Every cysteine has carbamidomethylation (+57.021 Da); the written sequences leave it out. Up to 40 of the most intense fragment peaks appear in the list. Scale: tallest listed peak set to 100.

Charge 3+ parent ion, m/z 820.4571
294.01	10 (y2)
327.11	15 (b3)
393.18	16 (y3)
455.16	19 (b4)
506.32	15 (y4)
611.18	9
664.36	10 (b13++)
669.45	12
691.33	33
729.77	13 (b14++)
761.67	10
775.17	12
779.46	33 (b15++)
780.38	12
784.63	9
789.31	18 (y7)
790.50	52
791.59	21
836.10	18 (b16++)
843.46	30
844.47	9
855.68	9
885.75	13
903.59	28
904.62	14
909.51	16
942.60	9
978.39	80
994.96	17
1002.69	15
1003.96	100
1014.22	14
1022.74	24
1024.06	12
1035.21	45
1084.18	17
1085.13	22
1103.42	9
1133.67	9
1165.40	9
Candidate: NVLQPSSVDSQTAMVLVIAIVFK
Chance of being right: 90%
Next best: none
Modifications: none
Molecular formula: C111H187N27O33S
Calculated monoisotopic mass: 2458.3505 Da
Precursor mass error: -0.4 ppm
Bond coverage: 9 of 22
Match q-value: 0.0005
Protein match: OVA (OVA, A0A2H4Y8B6)
Order not fixed by the main ion series: N1-L3, P5-A13, V17-A19, F22-K23

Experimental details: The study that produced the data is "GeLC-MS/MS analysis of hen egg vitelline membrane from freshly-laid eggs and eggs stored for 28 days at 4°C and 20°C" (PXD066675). Taxonomy: Gallus gallus. Recorded for this sample: strain: Lohmann Tradition laying hens; material: egg vitelline membrane; time: 28 days storage; treatment: storage at 4 °C. Proteolysis: trypsin. MS instrument: LTQ Orbitrap Velos. Fragments were measured at unit resolution, so match them within 0.5 m/z.